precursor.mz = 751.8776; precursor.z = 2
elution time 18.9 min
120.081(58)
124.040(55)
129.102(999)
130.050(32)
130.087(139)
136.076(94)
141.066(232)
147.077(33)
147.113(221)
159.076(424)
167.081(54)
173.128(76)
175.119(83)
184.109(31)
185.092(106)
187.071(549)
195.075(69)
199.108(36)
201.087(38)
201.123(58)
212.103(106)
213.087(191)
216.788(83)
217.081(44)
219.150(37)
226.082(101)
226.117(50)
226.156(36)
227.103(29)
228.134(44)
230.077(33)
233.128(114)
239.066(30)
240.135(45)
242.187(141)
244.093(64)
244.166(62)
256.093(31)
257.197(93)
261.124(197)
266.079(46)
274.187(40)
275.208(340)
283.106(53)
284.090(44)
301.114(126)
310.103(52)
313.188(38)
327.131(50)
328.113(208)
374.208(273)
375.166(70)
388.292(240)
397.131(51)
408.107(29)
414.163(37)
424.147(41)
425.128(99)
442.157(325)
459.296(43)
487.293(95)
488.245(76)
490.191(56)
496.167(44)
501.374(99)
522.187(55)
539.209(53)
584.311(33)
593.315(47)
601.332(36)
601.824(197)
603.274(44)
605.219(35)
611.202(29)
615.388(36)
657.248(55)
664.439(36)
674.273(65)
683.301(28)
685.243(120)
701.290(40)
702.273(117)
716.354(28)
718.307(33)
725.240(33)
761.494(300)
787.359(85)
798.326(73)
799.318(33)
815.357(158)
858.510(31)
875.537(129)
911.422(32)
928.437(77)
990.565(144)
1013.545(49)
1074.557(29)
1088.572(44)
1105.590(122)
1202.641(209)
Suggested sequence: GENPDDNPYIIKK (confidence 99%)
Precursor mass error: -0.4 ppm; Share of listed intensity explained: 60%; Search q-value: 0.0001; Peptide ends: one end was not made by the enzyme; Residues the ladder does not order: G1-E2
Peak assignments:
m/z 129.102: y1-H2O
m/z 130.087: y1-NH3
m/z 136.076: imm Y
m/z 147.113: y1
m/z 159.076: a2
m/z 187.071: b2
m/z 257.197: y2-H2O
m/z 275.208: y2
m/z 283.106: b3-H2O
m/z 284.090: b3-NH3
m/z 301.114: b3
m/z 327.131: internal NPD
m/z 328.113: internal PDD
m/z 374.208: internal PYI
m/z 375.166: internal NPY
m/z 388.292: y3
m/z 442.157: internal NPDD
m/z 487.293: internal PYII
m/z 490.191: internal DNPY
m/z 496.167: b5-NH3
m/z 501.374: y4
m/z 539.209: internal PDDNP
m/z 593.315: y10-NH3++
m/z 601.824: y10++
m/z 615.388: internal PYIIK
m/z 664.439: y5
m/z 702.273: internal PDDNPY
m/z 725.240: b7-NH3
m/z 761.494: y6
m/z 858.510: y7-NH3
m/z 875.537: y7
m/z 990.565: y8
m/z 1088.572: y9-NH3
m/z 1105.590: y9
m/z 1202.641: y10

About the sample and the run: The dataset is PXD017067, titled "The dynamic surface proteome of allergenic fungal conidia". Sample details: organism: Alternaria alternata; material: resting conidia. The digest was prepared with trypsin. Instrument = Q Exactive.